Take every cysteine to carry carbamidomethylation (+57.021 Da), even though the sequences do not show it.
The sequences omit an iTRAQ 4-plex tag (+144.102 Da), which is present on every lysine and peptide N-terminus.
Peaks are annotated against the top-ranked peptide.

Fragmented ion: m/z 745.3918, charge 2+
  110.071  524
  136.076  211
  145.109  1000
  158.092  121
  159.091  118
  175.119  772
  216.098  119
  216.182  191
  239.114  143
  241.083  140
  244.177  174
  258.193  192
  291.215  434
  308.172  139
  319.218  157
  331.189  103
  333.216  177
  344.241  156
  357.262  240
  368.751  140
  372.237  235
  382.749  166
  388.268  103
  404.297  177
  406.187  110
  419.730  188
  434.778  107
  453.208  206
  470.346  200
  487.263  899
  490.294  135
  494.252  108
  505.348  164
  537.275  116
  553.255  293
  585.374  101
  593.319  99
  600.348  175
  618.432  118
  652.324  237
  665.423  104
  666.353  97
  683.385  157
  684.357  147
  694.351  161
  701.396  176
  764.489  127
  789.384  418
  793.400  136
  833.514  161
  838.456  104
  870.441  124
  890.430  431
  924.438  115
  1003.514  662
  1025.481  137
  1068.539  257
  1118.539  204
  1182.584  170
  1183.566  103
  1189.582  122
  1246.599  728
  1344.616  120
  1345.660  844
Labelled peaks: y_1 +R at 175.119 | y_3 +CA at 406.187 | y_4 +F at 553.255 | y_5 +V at 652.324 | y_6 +H at 789.384 | y_7 +T at 890.430 | y_8 +L at 1003.514 | y_9 +D at 1118.539 | y_10 +A at 1189.582 | y_11 +G at 1246.599 | b_1 +V at 244.177 | b_3 +GA at 372.237 | b_4 +D at 487.263 | b_5 +L at 600.348 | b_6 +T at 701.396 | b_7 +H at 838.456 | b_7²⁺ at 419.730 | y_1-NH3 at 158.092 | b_6-H2O at 683.385 | a_1 at 216.182 | a_3 at 344.241 | TH internal at 239.114 | Imm-H at 110.071 | intact tag at 145.109
Candidate: VGADLTHVFCAR (0.99)
Elemental formula: C62[13C]3H104N19[15N]O18S | Theoretical neutral mass: 1488.7629 Da | Mass error: +4.1 ppm | Share of listed intensity explained: 55% | Bond coverage: 10 of 11 | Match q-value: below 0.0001 | Protein match: ATP-dependent (S)-NAD(P)H-hydrate dehydratase (Naxd, Q9CZ42) | Position in protein: 95-106 | Observed mass: 1488.769 Da

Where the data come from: The sample was sourced from Mus musculus. Sample details: material: sperm; itraq mix: Cmtm4 knockout and wild type. Peptides were produced with trypsin as the protease. The data come from Q Exactive.